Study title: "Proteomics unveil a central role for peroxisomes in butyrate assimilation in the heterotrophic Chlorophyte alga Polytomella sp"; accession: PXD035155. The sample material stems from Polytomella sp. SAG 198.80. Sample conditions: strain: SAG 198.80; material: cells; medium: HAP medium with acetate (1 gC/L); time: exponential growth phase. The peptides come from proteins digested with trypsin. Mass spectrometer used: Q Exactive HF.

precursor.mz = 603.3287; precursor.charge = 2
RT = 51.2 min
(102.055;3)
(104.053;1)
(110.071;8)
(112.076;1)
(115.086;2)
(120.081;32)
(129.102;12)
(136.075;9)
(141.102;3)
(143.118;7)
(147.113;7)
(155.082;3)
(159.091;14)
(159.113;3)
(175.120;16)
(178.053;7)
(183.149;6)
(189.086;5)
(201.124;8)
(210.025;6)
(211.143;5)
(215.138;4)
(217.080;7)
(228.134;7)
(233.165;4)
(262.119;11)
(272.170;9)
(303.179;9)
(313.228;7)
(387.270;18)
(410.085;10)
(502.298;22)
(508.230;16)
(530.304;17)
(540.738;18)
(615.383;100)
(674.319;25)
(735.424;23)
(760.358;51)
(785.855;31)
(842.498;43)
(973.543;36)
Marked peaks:
175.12  y1+ +R
387.27  y3+ +LV
502.30  y4+ +D
615.38  y5+ +I
842.50  y7+ +NI
217.08  b2+ +TD
189.09  a2+
120.08  immonium F
Best hit: TDFNIIDLVR (confident)
Modified residues: none
Calculated monoisotopic mass: 1204.6452 Da
Error: -1.9 ppm
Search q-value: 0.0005
Protein: Bromodomain associated domain-containing protein (PPAR00522_LOCUS21084, A0A7S0VJ22)
Location: 59-68
Measured neutral mass: 1204.643 Da
Order taken from the database: T1-D2, N4-I5, L8-V9